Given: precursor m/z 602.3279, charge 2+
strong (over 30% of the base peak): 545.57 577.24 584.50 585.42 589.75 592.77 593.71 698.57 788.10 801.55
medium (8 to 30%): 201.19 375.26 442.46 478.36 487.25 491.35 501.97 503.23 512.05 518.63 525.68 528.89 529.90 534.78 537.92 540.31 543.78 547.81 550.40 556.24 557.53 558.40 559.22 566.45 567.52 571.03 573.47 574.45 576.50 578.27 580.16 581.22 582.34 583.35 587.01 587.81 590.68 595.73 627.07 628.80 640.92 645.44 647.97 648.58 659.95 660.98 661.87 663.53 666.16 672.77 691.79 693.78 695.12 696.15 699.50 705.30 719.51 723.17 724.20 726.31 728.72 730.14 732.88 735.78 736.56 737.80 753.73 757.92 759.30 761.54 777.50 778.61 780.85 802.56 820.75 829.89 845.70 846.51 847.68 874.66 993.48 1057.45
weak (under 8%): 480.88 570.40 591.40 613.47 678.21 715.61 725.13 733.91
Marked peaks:
577.24	y(5)+
556.24	b(5)+
726.31	b(7)+
1057.45	b(10)+
593.71	prec-H2O++
578.27	y(5)+ isotope
Best match: [Acetyl]-STVLIAVDESK
Estimated confidence: 90%
Molecular formula: C52H90N12O20
Monoisotopic mass: 1202.6394 Da
Matched intensity: 11%
Neutral mass: 1202.641 Da
Residues the ladder does not order: S1-I5, D8-S10

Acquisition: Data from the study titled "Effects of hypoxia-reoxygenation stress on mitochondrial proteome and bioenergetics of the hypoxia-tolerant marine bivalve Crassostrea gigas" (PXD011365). Taxon: Magallana gigas. The sample: material: gill mitochondria. Digestion protease: trypsin. MS/MS fragmentation: CID. MS2 resolution: low (0.5 m/z tolerance).